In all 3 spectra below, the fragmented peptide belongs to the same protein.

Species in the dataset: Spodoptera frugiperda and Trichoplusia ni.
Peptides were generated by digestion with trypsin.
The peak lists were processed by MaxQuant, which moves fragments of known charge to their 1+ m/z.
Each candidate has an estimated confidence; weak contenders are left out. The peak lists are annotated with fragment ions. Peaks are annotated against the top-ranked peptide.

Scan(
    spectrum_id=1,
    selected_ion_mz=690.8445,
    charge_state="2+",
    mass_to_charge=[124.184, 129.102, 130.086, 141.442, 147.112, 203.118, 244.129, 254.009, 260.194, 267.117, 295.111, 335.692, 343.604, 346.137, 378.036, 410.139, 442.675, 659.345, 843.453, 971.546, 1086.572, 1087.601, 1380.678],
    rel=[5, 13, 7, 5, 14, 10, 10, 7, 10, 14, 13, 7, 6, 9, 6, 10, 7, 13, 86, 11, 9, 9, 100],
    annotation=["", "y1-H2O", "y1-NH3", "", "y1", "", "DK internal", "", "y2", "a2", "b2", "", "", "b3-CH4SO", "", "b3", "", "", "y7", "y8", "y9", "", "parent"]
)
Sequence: M(+15.99)FDKPEQQTLK (0.99)

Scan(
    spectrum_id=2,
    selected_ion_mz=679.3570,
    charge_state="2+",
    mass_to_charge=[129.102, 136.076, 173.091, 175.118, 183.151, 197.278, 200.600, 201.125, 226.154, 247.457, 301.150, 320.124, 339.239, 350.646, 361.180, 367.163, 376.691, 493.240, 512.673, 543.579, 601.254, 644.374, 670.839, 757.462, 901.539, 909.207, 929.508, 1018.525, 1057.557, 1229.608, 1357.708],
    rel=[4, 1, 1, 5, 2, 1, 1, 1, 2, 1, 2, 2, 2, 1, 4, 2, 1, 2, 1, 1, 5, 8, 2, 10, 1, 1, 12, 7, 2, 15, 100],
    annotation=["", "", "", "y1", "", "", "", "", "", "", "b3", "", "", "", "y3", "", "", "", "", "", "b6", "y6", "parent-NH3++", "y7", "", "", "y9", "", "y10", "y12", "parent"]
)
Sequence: KGDQGDIGLIGER (0.99)

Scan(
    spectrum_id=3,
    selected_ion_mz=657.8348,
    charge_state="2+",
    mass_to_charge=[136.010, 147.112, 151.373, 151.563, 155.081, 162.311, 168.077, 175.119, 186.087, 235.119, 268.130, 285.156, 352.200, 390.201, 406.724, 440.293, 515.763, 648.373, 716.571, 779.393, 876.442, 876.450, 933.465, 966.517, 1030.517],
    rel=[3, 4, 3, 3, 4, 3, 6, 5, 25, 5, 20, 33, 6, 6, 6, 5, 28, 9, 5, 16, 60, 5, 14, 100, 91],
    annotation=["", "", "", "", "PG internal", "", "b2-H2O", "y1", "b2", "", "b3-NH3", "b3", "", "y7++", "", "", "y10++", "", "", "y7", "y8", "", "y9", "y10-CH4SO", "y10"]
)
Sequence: QGVPGPPGVM(+15.99)GFR (0.99)

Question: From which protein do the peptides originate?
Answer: Collagen alpha-1(IV) chain (LOC113501211, A0A7E5WD26, Trichoplusia ni).